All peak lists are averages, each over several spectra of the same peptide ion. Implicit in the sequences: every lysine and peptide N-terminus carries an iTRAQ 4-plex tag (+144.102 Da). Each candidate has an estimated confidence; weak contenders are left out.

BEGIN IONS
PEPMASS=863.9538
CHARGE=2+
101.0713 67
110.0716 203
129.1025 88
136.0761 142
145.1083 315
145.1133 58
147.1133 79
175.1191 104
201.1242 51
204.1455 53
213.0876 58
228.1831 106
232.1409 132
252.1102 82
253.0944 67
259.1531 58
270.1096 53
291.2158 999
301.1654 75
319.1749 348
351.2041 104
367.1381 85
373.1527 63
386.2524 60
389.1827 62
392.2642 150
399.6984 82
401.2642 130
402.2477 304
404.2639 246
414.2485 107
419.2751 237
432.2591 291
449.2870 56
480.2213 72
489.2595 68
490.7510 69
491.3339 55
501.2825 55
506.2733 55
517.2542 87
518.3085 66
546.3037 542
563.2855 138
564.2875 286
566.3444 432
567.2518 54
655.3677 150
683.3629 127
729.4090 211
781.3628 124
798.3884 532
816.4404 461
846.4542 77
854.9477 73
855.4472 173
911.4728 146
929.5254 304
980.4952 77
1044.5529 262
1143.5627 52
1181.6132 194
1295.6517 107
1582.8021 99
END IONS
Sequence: SSINHDISYFQK
Match confidence: very strong, 99%
Could also be: none
Intensity explained: 80% | Order not fixed by the main ion series: none
Assigned peaks: 101.07: immonium Q, 110.07: immonium H, 136.08: immonium Y, 145.11: tag ion, 201.12: int(SI), 204.15: a1+, 232.14: b1+, 252.11: int(NH), 253.09: int(HD), 291.22: y1+, 301.17: b2-H2O+, 319.17: b2+, 367.14: int(NHD), 399.70: b6++, 401.26: y2-H2O+, 402.25: y2-NH3+, 404.26: a3+, 414.25: b3-H2O+, 419.28: y2+, 432.26: b3+, 480.22: int(INHD), 490.75: b8-H2O++, 518.31: a4+, 546.30: b4+, 566.34: y3+, 655.37: a5+, 683.36: b5+, 729.41: y4+, 781.36: b6-NH3+, 798.39: b6+, 816.44: y5+, 854.95: precursor-H2O++, 855.45: precursor-NH3++, 911.47: b7+, 929.53: y6+, 980.50: b8-H2O+, 1044.55: y7+, 1143.56: b9-H2O+, 1181.61: y8+, 1295.65: y9+

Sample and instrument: Taxonomy: Plasmodium falciparum. These are HCD spectra.